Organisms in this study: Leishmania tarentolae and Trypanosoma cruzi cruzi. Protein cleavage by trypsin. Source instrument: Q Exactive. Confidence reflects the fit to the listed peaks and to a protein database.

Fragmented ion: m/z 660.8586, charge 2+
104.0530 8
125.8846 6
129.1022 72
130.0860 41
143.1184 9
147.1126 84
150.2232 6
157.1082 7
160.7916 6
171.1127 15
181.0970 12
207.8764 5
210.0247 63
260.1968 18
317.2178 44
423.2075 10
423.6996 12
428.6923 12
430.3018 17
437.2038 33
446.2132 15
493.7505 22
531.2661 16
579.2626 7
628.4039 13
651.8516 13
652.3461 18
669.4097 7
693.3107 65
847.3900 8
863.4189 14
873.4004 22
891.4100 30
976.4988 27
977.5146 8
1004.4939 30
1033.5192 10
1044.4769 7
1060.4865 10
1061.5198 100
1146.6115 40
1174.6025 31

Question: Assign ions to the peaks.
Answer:
104.0530  imm M
129.1022  y1-H2O+
130.0860  y1-NH3+
143.1184  int(LG-CO)
147.1126  y1+
171.1127  int(LG)
260.1968  y2+
317.2178  y3+
430.3018  y4+
437.2038  b8-H2O++
446.2132  b8++
493.7505  b9-H2O++
531.2661  b10++
579.2626  b5+
628.4039  y6+
651.8516  precursor-H2O++
652.3461  precursor-NH3++
693.3107  b6+
863.4189  a8+
873.4004  b8-H2O+
891.4100  b8+
976.4988  a9+
1004.4939  b9+
1033.5192  a10+
1044.4769  b10-NH3+
1061.5198  b10+
1146.6115  y11-H2O+
1174.6025  b11+

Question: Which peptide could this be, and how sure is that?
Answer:
#1 RMGFSNPTLGIK: very high